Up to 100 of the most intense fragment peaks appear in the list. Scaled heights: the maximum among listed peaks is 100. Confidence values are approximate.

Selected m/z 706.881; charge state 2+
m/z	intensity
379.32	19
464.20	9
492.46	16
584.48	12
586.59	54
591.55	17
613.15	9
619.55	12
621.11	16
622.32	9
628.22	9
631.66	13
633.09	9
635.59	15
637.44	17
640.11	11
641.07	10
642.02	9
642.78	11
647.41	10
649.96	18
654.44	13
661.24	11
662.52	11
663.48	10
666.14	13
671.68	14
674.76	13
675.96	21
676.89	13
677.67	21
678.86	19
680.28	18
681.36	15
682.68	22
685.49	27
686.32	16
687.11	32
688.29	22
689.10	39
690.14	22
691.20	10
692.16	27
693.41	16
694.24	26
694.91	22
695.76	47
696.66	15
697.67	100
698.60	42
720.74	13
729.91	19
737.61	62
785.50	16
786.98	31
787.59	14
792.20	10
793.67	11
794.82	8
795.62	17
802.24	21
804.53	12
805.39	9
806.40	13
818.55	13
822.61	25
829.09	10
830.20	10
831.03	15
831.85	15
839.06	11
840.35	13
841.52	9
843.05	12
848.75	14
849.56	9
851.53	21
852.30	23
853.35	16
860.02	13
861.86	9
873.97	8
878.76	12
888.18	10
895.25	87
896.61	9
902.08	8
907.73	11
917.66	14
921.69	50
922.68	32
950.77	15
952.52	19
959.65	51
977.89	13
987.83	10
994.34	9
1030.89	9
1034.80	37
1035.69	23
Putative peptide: AGLHIVEQSLW(diox)K
Match probability: 85%
Molecular formula: C64H101N17O19; Calculated monoisotopic mass: 1411.7460 Da; Explained intensity: 22%; Backbone bonds with an ion: 6 of 11; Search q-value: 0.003; Observed mass: 1411.747 Da
Fragment assignments: precursor-H2O++ (697.67); y9++ (586.59); y7+ (921.69); y8+ (1034.80); y7+ iso1 (922.68); y6+ (822.61); y8+ iso1 (1035.69); b4+ (379.32); b6+ (591.55); y5+ (693.41); b5+ (492.46); b8+ (848.75); b9-H2O+ (917.66); b8+ iso1 (849.56)

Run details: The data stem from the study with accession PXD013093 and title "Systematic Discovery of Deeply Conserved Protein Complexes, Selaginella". Derived from Selaginella moellendorffii. The proteins had been digested by trypsin. Mass spectrometer: Orbitrap Fusion Lumos. The fragment scans are low resolution (about ±0.5 m/z).